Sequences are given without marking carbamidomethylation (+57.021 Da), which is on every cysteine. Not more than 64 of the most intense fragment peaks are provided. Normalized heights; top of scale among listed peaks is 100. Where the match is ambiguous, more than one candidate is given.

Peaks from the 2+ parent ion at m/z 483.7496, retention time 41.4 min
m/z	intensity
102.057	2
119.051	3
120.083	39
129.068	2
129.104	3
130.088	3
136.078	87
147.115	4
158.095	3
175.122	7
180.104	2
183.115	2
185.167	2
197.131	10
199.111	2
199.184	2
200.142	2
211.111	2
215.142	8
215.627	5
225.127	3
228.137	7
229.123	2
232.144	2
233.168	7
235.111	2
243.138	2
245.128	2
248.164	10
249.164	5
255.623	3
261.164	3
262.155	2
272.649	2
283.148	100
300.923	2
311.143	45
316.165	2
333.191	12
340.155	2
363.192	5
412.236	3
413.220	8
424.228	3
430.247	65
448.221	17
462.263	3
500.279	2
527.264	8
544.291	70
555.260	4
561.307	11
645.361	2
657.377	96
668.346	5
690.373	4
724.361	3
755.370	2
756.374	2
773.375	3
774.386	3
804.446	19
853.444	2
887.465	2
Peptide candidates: {"EIDFVN(deam)TK": "leaning"}
Neutral mass: 965.485 Da
Annotated peaks: 102.057: a1; 120.083: Imm-F; 129.104: y1-H2O; 130.088: y1-NH3; 147.115: y1; 215.142: a2; 225.127: b2-H2O; 243.138: b2; 248.164: y2; 340.155: b3-H2O; 363.192: y3; 462.263: y4; 724.361: y6

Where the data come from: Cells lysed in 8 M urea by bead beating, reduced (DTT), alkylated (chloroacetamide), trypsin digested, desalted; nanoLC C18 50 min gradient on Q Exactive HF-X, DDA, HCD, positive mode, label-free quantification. Digestion enzyme: trypsin. Precursors were fragmented using HCD; instrument: Q Exactive HF-X.